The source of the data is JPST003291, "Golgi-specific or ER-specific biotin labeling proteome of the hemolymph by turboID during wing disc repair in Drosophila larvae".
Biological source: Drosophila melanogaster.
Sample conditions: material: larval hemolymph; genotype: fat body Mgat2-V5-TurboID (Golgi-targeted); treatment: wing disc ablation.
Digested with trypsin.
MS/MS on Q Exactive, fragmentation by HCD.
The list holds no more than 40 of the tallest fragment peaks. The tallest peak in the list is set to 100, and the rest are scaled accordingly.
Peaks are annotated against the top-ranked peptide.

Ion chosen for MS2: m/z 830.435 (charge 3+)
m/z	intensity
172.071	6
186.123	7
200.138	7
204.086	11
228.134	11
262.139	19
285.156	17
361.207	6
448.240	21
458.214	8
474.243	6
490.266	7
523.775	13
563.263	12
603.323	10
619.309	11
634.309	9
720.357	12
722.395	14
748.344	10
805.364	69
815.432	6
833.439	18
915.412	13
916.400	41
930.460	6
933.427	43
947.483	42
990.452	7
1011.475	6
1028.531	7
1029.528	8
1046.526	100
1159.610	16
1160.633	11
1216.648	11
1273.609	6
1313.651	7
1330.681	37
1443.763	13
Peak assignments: 262.139 is y2, 361.207 is y3, 448.240 is y4, 563.263 is y5, 634.309 is y6, 748.344 is y7, 805.364 is y8, 933.427 is y9, 1046.526 is y10, 1159.610 is y11, 490.266 is b4, 619.309 is b5, 720.357 is b6, 833.439 is b7, 947.483 is b8, 474.243 is b8²⁺, 523.775 is b9²⁺, 1216.648 is b11, 1330.681 is b12, 1443.763 is b13, 722.395 is b13²⁺, 915.412 is y9-H2O, 916.400 is y9-NH3, 458.214 is y9-H2O²⁺, 815.432 is b7-H2O, 930.460 is b8-NH3, 1028.531 is b9-H2O, 1029.528 is b9-NH3, 1313.651 is b12-NH3, 172.071 is internal GN, 200.138 is internal IN-CO, 228.134 is internal IN, 285.156 is internal LGN
What it could be:
1. KFDVETINVLGNIIQGNADSVDK - firm
PTMs: none | Intensity explained: 92% | Backbone bonds with an ion: 17 of 22 | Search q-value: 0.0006 | From protein: Larval serum protein 2 (Lsp2, Q24388) | Residues: 344-366 | Observed mass: 2488.283 Da | Termini: one end was not made by the enzyme | Stretches of unproven order: K1-V4, L10-G11, D22-K23